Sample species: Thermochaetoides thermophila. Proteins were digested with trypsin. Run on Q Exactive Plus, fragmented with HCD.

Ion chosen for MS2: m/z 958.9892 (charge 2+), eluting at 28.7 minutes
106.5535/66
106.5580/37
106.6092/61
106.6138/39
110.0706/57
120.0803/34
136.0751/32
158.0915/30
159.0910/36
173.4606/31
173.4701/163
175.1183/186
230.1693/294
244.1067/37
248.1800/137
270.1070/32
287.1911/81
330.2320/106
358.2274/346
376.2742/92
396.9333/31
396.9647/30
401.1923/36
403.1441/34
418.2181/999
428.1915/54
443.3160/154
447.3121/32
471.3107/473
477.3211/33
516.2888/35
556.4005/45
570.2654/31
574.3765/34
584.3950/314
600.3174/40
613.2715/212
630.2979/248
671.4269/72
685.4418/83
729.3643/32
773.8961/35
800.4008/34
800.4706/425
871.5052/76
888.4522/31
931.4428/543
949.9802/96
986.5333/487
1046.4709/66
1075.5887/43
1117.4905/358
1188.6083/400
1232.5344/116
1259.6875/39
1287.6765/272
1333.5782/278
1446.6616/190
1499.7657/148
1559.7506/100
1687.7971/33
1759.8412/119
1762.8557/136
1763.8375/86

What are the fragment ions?
175.12 [y(1)+ +R], 418.22 [y(3)+ +GW], 630.30 [y(5)+ +PD], 729.36 [y(6)+ +V], 800.40 [y(7)+ +A], 931.44 [y(8)+ +M], 1046.47 [y(9)+ +D], 1232.53 [y(11)+ +DA], 1333.58 [y(12)+ +T], 1446.66 [y(13)+ +I], 1559.75 [y(14)+ +I], 287.19 [b(1)+ +[TMT6plex]-G], 358.23 [b(2)+ +A], 471.31 [b(3)+ +I], 584.40 [b(4)+ +I], 685.44 [b(5)+ +T], 800.47 [b(6)+ +D], 871.51 [b(7)+ +A], 986.53 [b(8)+ +D], 1188.61 [b(10)+ +MA], 1287.68 [b(11)+ +V], 1499.77 [b(13)+ +PD], 158.09 [y(1)-NH3+], 401.19 [y(3)-NH3+], 613.27 [y(5)-NH3+], 330.23 [a(2)+], 443.32 [a(3)+], 556.40 [a(4)+], 1259.69 [a(11)+], 949.98 [precursor-H2O++], 244.11 [internal GW], 270.11 [internal PDG], 403.14 [internal TDAD], 159.09 [imm W], 230.17 [cleaved tag]

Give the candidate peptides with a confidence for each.
#1 [TMT6plex]-GAIITDADMAVPDGWR | near certain

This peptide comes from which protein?
Arylalkylamine N-acetyltransferase-like protein (CTHT_0029640, G0S8E9, Chaetomium thermophilum), residues 222 to 237.

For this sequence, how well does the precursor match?
The theoretical value, m/z 958.9905, yields a relative error of -1.4 ppm.

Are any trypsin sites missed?
None were missed.

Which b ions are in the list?
b1, b2, b3, b4, b5, b6, b7, b8, b10, b11 and b13.